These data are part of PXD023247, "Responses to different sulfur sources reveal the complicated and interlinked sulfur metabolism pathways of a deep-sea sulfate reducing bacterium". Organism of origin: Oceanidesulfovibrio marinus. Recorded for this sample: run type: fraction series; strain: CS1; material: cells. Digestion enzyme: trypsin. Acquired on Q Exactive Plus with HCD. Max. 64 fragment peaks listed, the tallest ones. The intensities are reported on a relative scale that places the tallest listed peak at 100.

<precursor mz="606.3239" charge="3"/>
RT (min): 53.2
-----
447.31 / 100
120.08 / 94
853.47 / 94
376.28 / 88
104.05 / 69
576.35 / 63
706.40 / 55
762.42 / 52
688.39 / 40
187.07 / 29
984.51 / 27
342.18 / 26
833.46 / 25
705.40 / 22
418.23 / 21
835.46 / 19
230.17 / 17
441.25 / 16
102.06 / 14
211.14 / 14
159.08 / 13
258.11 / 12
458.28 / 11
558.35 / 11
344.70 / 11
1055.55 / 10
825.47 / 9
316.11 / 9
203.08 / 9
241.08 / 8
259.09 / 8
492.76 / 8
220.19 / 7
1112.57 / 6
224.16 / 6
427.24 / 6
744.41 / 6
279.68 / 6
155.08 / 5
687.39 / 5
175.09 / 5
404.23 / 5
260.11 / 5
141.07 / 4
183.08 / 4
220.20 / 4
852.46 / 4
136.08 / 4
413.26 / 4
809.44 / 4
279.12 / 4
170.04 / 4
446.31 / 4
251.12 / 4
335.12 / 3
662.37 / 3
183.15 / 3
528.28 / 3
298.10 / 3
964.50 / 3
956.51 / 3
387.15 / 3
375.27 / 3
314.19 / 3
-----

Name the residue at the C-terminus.
Lysine, symbol K.

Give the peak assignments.
376.28 = y1 +K[+229.1629], 447.31 = y2 +A, 224.16 = y2^2, 576.35 = y3 +E, 705.40 = y4 +E, 762.42 = y5 +G, 833.46 = y6 +A, 964.50 = y7 +M, 458.28 = b2 +[+229.1629]-DL, 706.40 = b4 +FT, 853.47 = b5 +F, 984.51 = b6 +M, 1055.55 = b7 +A, 1112.57 = b8 +G, 558.35 = y3-H2O, 279.68 = y3-H2O^2, 687.39 = y4-H2O, 744.41 = y5-H2O, 688.39 = b4-H2O, 835.46 = b5-H2O, 825.47 = a5, 956.51 = a6, 159.08 = internal-GE-CO, 175.09 = internal-MA-CO, 187.07 = internal-GE, 203.08 = internal-MA, 241.08 = internal-EE-H2O, 251.12 = internal-FM-CO, 258.11 = internal-AGE, 259.09 = internal-EE, 260.11 = internal-MAG, 279.12 = internal-FM, 298.10 = internal-GEE-H2O, 316.11 = internal-GEE, 387.15 = internal-AGEE, 102.06 = Imm-E, 104.05 = Imm-M, 120.08 = Imm-F, 230.17 = intact tag

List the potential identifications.
[+229.1629]-DLFTFMAGEEAK[+229.1629] - 99%

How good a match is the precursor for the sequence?
The deviation from the calculated m/z of 606.3234 is +0.9 ppm.

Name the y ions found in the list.
y1, y2, y3, y4, y5, y6 and y7.

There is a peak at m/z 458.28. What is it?
The signal at m/z 458.28 corresponds to b2, namely the first 2 residues (DL), charge 1+.

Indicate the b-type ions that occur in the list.
b2, b4, b5, b6, b7 and b8.